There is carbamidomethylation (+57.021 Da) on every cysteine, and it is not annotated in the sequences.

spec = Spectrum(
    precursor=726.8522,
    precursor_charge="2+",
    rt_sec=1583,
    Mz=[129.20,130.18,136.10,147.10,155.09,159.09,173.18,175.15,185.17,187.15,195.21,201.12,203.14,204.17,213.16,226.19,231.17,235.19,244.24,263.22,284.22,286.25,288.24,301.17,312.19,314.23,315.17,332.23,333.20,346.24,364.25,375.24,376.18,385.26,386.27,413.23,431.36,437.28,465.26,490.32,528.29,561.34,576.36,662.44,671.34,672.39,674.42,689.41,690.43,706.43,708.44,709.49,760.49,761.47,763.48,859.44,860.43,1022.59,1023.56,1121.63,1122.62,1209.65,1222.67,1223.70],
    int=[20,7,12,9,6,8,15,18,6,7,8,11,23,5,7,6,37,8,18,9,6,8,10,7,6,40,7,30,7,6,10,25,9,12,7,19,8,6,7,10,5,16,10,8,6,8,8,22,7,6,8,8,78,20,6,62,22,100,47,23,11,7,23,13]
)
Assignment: TETVYVAQADAER (99%)
Modifications: none
Intensity explained: 71%
Bond coverage: 10 of 12
Source protein: Band 7 domain-containing protein (A0A913WYE1)
Protein positions: 306-318
Species: Exaiptasia diaphana
Precursor neutral mass: 1451.690 Da
Stretches of unproven order: T1-E2, A11-E12
Peak labels:
175.15	y(1)
375.24	y(3)
490.32	y(4)
561.34	y(5)
689.41	y(6)
760.49	y(7)
859.44	y(8)
1022.59	y(9)
1121.63	y(10)
1222.67	y(11)
231.17	b(2)
332.23	b(3)
431.36	b(4)
286.25	y(2)-18
671.34	y(6)-18
672.39	y(6)-17
213.16	b(2)-18
314.23	b(3)-18
413.23	b(4)-18
576.36	b(5)-18
203.14	a(2)
136.10	Imm-Y
376.18	y(3) M+1
690.43	y(6) M+1
761.47	y(7) M+1
860.43	y(8) M+1
1023.56	y(9) M+1
1122.62	y(10) M+1
1223.70	y(11) M+1

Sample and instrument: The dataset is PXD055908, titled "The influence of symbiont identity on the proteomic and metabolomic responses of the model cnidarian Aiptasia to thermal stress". The specimen is from Exaiptasia diaphana. Sample details: material: host tissue fraction (symbionts removed). The digestion used trypsin. Spectra from Orbitrap Fusion Lumos, fragmentation method HCD. Fragment m/z values are accurate only to about 0.5.